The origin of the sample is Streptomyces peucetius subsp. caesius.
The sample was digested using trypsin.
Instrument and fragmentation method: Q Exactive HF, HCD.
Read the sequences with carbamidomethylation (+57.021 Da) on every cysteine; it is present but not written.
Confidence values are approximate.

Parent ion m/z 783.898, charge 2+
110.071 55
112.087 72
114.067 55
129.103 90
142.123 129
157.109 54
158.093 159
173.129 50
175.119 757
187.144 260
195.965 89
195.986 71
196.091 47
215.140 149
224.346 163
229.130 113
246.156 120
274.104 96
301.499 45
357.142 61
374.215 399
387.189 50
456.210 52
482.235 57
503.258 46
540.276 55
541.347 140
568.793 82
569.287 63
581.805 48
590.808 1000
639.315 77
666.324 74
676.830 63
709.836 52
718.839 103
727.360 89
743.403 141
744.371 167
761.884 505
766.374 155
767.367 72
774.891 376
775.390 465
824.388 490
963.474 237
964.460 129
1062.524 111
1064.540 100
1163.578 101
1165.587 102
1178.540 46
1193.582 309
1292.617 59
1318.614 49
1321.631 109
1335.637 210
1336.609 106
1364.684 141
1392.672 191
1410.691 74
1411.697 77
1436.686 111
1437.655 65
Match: ITGDTVRGTYEQAR - secure, 99%
Chemical formula: C65H107N21O24
Theoretical neutral mass: 1565.7798 Da
Bond coverage: 11 of 13
Assigned peaks:
- y1, 175.119
- y2, 246.156
- y3, 374.215
- y4, 503.258
- y5, 666.324
- y6, 767.367
- y7, 824.388
- y9^2, 540.276
- y10^2, 590.808
- y12^2, 676.830
- y13^2, 727.360
- b2, 215.140
- b4, 387.189
- b7, 743.403
- b10, 1064.540
- b11, 1193.582
- b12, 1321.631
- b13, 1392.672
- y1-H2O, 157.109
- y1-NH3, 158.093
- y2-NH3, 229.130
- y8-NH3, 963.474
- y8-NH3^2, 482.235
- y9-NH3, 1062.524
- y10-NH3, 1163.578
- y10-H2O^2, 581.805
- y11-H2O^2, 639.315
- y12-NH3, 1335.637
- y13-NH3, 1436.686
- y13-NH3^2, 718.839
- b6-H2O, 569.287
- a2, 187.144
- a11, 1165.587
- a13, 1364.684
- parent-H2O^2, 774.891
- parent-NH3^2, 775.390
- internal TGD, 274.104
- imm(R-NH3), 112.087